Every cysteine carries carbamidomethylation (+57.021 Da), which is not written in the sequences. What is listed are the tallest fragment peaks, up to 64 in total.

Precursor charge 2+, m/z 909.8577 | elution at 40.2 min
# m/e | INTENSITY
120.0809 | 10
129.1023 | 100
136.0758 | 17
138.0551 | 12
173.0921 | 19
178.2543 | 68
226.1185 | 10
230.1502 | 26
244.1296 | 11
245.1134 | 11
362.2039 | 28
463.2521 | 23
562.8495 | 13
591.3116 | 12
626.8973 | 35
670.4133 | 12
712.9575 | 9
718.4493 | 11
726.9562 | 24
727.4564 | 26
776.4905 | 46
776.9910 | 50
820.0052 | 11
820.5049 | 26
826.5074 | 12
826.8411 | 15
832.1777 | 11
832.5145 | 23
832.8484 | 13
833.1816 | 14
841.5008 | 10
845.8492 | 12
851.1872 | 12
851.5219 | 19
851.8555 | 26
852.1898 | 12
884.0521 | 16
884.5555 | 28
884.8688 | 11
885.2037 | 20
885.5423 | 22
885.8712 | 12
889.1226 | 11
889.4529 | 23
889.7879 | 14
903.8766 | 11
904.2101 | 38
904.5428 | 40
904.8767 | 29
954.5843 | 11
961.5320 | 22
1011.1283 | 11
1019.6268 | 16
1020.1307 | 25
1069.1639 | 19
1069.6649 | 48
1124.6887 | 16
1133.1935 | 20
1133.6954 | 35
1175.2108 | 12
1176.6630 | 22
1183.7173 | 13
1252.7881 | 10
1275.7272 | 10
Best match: KDPGMGAM[Oxidation]GGMGGGMGGGMF
Estimated confidence: 20%
Runners-up: KDPGMGAMGGM[Oxidation]GGGMGGGMF [15%]; KDPGMGAMGGMGGGM[Oxidation]GGGMF [10%]; KDPGM[Oxidation]GAMGGMGGGMGGGMF [10%]
These differ only in where the modification sits.
Observed mass: 1817.701 Da
Fragment assignments (best match): 244.1296 b2, 226.1185 b2-H2O, 120.0809 imm. F

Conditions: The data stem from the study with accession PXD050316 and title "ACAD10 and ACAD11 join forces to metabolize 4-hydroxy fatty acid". The material is from Homo sapiens. Proteins were digested with Glu-C. MS/MS on Orbitrap Fusion Lumos, fragmentation by HCD.